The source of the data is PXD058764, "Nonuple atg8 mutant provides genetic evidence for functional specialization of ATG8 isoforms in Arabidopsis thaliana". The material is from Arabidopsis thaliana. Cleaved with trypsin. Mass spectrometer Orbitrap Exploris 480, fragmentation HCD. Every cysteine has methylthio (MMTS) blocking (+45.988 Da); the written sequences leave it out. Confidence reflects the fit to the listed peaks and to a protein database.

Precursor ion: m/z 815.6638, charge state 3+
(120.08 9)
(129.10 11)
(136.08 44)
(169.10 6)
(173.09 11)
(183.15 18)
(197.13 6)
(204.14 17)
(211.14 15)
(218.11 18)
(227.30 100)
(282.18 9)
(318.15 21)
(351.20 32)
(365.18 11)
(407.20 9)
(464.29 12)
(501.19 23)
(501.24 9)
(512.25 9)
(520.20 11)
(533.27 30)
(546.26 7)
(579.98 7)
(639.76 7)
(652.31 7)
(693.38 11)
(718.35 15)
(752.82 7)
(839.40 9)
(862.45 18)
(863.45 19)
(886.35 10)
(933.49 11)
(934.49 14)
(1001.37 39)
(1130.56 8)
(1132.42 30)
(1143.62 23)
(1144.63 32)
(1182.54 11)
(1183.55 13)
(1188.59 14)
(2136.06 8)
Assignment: GGFHGGGGSGDDMMDDLDEMIFGK
Estimated confidence: 90%
Mods: none
Theoretical neutral mass: 2443.9719 Da
Precursor error: -1.0 ppm
Intensity explained: 29%
Cleavages seen: 8 of 23
Precursor neutral mass: 2443.970 Da
Residues the ladder does not order: G1-D11, D15-L17, D18-M20, G23-K24
Assignments: 1001.37 [b12+]; 351.20 [y3+]; 1132.42 [b13+]; 501.19 [b12++]; 204.14 [y2+]; 1183.55 [y10+ isotope]; 464.29 [y4+]; 1182.54 [y10+]; 129.10 [y1-H2O+]; 886.35 [b11+]; 120.08 [Imm-F]; 839.40 [y7+]